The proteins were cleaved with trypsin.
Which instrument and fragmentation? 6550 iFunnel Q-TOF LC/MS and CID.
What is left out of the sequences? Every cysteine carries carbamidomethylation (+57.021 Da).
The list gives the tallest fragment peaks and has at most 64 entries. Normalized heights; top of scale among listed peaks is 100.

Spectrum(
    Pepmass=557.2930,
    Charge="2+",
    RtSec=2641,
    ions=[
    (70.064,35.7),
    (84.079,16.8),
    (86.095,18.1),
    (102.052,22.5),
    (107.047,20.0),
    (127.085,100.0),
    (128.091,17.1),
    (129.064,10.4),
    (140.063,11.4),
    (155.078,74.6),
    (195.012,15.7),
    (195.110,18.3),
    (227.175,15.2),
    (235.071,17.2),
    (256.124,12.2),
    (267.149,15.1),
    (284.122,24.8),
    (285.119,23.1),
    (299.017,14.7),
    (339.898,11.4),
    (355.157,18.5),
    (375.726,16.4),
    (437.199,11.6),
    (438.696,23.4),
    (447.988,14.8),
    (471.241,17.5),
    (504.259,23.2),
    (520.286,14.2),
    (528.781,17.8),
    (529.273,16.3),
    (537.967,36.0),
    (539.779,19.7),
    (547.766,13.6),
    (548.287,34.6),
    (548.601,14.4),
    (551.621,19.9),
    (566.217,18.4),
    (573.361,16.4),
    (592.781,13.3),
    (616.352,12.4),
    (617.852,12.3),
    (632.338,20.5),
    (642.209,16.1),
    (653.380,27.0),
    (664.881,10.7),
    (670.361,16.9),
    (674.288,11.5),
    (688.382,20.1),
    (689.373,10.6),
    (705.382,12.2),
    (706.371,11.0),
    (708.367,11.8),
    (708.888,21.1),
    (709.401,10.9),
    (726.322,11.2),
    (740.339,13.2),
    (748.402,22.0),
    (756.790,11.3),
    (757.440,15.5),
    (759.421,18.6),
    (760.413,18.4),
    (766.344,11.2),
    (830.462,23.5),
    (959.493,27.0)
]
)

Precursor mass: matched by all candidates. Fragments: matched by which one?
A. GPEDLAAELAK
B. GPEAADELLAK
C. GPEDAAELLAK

Answer: B
Tally of matched b and y ions: 4 for A, 8 for B and 5 for C.

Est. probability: 99%
Matched peaks: 573.361 y5 | 688.382 y6 | 759.421 y7 | 830.462 y8 | 959.493 y9 | 528.781 y10 2+ | 155.078 b2 | 284.122 b3 | 355.157 b4 | 670.361 y6-H2O | 471.241 y9-H2O 2+ | 127.085 a2 | 256.124 a3 | 548.287 precursor-H2O 2+ | 70.064 immonium P | 86.095 immonium L/I